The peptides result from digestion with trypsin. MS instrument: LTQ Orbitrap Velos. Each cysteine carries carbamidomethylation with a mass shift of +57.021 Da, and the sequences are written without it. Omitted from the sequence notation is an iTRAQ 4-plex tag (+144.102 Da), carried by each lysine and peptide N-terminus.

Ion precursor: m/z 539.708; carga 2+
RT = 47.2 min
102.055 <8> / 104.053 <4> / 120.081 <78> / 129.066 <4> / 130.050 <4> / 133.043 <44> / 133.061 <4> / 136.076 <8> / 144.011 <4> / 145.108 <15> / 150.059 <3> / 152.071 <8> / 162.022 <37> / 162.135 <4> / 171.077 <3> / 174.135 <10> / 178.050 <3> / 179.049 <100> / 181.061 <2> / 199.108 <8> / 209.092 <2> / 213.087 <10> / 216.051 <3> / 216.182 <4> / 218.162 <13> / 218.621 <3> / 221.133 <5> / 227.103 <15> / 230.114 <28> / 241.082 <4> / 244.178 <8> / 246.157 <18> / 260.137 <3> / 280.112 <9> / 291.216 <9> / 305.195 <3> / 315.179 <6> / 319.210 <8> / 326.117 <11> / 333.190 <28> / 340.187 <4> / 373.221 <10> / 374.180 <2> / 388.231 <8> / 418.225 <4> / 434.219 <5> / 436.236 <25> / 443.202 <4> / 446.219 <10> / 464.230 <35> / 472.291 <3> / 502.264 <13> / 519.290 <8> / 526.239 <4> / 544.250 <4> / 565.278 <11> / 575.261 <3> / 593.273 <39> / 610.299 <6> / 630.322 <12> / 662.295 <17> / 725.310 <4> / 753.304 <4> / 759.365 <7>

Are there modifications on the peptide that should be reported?
No, none.

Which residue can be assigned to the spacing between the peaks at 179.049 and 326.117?
Spacing 147.068 -> phenylalanine (F), residue mass 147.068.

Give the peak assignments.
179.05 y1; 326.12 y2; 246.16 b1; 333.19 b2; 464.23 b3; 593.27 b4; 753.30 b5; 315.18 b2-H2O; 446.22 b3-H2O; 575.26 b4-H2O; 218.16 a1; 305.20 a2; 436.24 a3; 565.28 a4; 725.31 a5; 102.06 Imm-E; 104.05 Imm-M; 120.08 Imm-F; 133.04 Imm-C(cam); 145.11 tag ion

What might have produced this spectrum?
TSMECFC
Chance of being right: 99%

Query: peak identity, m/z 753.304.
Peak at m/z 753.304, assigned b5: the first 5 residues (TSMEC), charge 1+.

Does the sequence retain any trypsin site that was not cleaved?
No.

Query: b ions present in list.
b1, b2, b3, b4 and b5.

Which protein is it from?
COMM domain-containing protein 7 (COMMD7, Q86VX2), residues 194 to 200.